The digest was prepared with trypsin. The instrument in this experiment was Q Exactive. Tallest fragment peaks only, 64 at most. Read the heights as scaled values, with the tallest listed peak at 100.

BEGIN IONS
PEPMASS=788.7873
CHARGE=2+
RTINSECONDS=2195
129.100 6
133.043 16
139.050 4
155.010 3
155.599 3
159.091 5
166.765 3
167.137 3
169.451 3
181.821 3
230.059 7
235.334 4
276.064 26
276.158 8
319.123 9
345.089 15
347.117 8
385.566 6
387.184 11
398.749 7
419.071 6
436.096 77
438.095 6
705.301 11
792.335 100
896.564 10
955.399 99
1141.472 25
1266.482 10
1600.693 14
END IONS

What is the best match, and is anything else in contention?
C[Carbamidomethyl]DC[Carbamidomethyl]WYSANDEEK
Confidence in the match: secure

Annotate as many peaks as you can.
129.100: y1-18; 133.043: a1; 159.091: immonium W; 276.064: b2; 276.158: y2; 319.123: int C[Carbamidomethyl]W-28; 347.117: int C[Carbamidomethyl]W; 387.184: y3-18; 436.096: b3; 705.301: y6; 792.335: y7; 955.399: y8; 1141.472: y9

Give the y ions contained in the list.
y2, y6, y7, y8 and y9.

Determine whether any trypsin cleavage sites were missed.
No missed sites.

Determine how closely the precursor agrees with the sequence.
The mass error is -0.4 ppm, as the calculated m/z is 788.7876.

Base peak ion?
At m/z 792.335 the ion is y7, which denotes the last 7 residues (SANDEEK), charge 1+.